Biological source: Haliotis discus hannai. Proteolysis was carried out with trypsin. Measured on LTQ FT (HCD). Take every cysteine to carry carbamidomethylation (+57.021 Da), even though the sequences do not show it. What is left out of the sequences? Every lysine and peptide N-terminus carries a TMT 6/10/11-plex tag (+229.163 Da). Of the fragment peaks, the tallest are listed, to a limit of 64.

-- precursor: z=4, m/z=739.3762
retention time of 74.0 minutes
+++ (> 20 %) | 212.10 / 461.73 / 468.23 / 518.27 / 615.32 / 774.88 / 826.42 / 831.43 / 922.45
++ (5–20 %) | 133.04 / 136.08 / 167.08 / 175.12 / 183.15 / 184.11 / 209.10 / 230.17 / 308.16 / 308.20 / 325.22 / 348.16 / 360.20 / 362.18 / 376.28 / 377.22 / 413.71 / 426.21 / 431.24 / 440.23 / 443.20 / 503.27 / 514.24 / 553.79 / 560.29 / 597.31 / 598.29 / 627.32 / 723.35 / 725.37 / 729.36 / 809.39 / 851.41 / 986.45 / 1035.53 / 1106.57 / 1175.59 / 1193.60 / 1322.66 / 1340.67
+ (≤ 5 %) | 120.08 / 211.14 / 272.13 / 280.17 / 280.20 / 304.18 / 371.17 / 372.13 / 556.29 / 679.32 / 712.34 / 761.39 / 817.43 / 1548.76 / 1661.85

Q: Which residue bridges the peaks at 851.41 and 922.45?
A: The observed gap, 71.04, agrees with the residue mass of alanine (A), 71.04.

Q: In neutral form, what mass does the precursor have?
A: 2953.476 Da, which is the difference m/z − 1.00728 multiplied by 4.

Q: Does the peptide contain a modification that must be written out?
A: No reportable modification.

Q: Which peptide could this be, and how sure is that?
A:
#1 SADGYQAIASFHALPPLCPNPSAANR: 99%

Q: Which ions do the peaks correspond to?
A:
m/z 175.12: y1
m/z 360.20: y3
m/z 431.24: y4
m/z 518.27: y5
m/z 615.32: y6
m/z 308.16: y6²⁺
m/z 729.36: y7
m/z 826.42: y8
m/z 413.71: y8²⁺
m/z 986.45: y9
m/z 503.27: b3
m/z 560.29: b4
m/z 723.35: b5
m/z 851.41: b6
m/z 922.45: b7
m/z 1035.53: b8
m/z 1106.57: b9
m/z 1193.60: b10
m/z 1340.67: b11
m/z 1548.76: b13
m/z 774.88: b13²⁺
m/z 1661.85: b14
m/z 831.43: b14²⁺
m/z 272.13: y2-NH3
m/z 597.31: y6-H2O
m/z 598.29: y6-NH3
m/z 712.34: y7-NH3
m/z 809.39: y8-NH3
m/z 1175.59: b10-H2O
m/z 1322.66: b11-H2O
m/z 183.15: int. LP-CO
m/z 184.11: int. PN-CO
m/z 209.10: int. HA
m/z 211.14: int. LP
m/z 212.10: int. PN
m/z 308.20: int. LPP
m/z 371.17: int. PLC
m/z 372.13: int. CPN
m/z 443.20: int. ASFH
m/z 468.23: int. PPLC
m/z 679.32: int. PPLCPN
m/z 120.08: imm. F
m/z 133.04: imm. C(cam)
m/z 136.08: imm. Y
m/z 230.17: whole tag

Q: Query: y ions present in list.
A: y1, y3, y4, y5, y6, y7, y8 and y9.

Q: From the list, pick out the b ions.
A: b3, b4, b5, b6, b7, b8, b9, b10, b11, b13 and b14.

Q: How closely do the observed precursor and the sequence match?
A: Since the calculated m/z is 739.3750, the error works out to +1.7 ppm.

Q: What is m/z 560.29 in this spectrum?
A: The peak at m/z 560.29 comes from b4, that is, the first 4 residues (SADG), charge 1+.